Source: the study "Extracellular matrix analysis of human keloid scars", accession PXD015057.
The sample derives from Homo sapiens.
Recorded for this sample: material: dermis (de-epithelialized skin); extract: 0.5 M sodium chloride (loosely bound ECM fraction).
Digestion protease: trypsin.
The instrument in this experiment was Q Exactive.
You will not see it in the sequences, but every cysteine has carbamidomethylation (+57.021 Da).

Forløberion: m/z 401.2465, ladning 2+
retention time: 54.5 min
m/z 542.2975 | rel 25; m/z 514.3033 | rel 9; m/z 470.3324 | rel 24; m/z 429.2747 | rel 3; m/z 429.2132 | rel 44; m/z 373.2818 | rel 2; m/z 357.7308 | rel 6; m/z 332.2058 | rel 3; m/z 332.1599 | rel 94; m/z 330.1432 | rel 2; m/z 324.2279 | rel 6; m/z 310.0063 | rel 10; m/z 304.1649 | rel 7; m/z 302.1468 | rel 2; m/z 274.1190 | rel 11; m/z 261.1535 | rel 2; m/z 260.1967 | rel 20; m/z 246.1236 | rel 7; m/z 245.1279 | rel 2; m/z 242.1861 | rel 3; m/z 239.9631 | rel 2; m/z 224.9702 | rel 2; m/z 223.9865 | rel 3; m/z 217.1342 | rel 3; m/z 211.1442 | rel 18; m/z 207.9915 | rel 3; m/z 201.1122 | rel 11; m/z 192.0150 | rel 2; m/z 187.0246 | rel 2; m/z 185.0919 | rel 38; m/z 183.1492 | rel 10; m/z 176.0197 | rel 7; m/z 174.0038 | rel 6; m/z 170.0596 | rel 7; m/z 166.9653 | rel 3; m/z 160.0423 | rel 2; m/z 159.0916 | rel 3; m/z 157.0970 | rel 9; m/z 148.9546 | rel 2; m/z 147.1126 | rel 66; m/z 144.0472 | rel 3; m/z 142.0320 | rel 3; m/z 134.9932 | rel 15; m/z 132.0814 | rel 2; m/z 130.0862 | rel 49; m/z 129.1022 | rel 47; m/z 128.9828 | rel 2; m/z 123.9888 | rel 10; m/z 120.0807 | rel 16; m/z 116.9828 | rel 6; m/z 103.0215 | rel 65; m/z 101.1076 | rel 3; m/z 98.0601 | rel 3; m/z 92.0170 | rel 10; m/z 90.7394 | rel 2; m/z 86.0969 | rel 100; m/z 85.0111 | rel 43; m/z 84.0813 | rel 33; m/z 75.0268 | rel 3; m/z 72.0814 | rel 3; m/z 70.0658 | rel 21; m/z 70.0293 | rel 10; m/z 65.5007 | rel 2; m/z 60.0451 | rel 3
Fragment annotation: Imm-L/I (86.0969), b3 (332.1599), y1 (147.1126), y1-NH3 (130.0862), y1-H2O (129.1022), b4 (429.2132), internal PS (185.0919), Imm-K-NH3 (84.0813), b5 (542.2975), y4 (470.3324), Imm-P (70.0658), y2 (260.1967), internal PI (211.1442), Imm-F (120.0807), internal PI-CO (183.1492), a5 (514.3033), internal PS-CO (157.0970), a3 (304.1649), internal PIL (324.2279), y2-H2O (242.1861), Imm-K (101.1076), Imm-S (60.0451), a2 (217.1342), b2 (245.1279), y3 (373.2818)
Interpretation: FPSPILK
Estimated probability: 0.90
Alternatives: nothing close
PTMs: none | Elemental formula: C40H64N8O9 | Calculated mass: 800.4796 Da | Precursor error: -1.5 ppm | Matched intensity: 70% | Bond coverage: 5 of 6 | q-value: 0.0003